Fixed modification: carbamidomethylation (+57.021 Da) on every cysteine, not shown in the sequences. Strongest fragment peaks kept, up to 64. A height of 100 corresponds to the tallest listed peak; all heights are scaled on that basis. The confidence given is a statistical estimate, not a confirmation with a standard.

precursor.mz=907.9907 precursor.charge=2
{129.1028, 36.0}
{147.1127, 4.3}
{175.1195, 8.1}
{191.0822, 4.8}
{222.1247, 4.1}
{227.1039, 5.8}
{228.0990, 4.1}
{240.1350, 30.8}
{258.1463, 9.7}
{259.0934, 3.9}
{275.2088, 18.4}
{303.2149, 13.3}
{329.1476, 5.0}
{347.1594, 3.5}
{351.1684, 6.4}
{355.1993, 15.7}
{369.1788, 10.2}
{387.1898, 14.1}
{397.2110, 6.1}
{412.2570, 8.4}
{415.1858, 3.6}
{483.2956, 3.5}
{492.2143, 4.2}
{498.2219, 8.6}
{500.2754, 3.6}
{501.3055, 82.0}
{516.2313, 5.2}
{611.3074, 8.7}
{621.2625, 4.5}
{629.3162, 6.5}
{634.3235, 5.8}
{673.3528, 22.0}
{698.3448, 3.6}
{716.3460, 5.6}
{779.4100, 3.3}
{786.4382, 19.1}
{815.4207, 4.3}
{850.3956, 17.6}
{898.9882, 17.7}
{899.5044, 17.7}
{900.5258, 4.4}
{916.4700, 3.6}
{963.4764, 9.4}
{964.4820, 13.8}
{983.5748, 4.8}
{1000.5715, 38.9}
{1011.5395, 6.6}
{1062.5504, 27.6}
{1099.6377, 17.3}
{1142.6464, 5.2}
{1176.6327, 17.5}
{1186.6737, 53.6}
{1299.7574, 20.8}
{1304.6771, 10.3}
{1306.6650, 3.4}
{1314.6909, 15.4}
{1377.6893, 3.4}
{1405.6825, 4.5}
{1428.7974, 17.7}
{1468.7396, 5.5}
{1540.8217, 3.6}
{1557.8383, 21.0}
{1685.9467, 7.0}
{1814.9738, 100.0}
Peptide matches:
1. EKEELSVTLLGDPEKK (firm, 99%)
PTMs: none
Molecular formula: C79H135N19O29
Precursor mass error: -0.3 ppm
Bonds covered: 13 of 15
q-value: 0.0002
Protein: thioredoxin-dependent peroxiredoxin (bcp2, A0ABY3Z5G8)
Protein positions: 84-99
Protein's organism: Streptomyces rimosus
Assignments: precursor at 1814.9738; y4 at 501.3055; y11 at 1186.6737; y9 at 1000.5715; y1-H2O at 129.1028; b2-H2O at 240.1350; y6 at 673.3528; y14 at 1557.8383; y12 at 1299.7574; y7 at 786.4382; y2 at 275.2088; y13 at 1428.7974; precursor-H2O++ at 898.9882; y10 at 1099.6377; int. PEK at 355.1993; b12 at 1314.6909; b3 at 387.1898; b3-H2O at 369.1788; b2 at 258.1463; b5-H2O at 611.3074; b4-H2O at 498.2219; y15 at 1685.9467; b9-H2O at 1011.5395; b5 at 629.3162; int. PE at 227.1039; b6 at 716.3460; b10 at 1142.6464; b4 at 516.2313; y1 at 147.1127; b7 at 815.4207; int. EE at 259.0934; int. KEEL at 500.2754; y14-NH3 at 1540.8217; b8 at 916.4700; b6-H2O at 698.3448; y4-H2O at 483.2956

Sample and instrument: The biological source of the sample is Streptomyces rimosus subsp. rimosus. Sample conditions: material: cells. The protein sample was treated with trypsin for digestion. Which instrument? Q Exactive HF. Note that fragments of known charge are reported as if singly charged.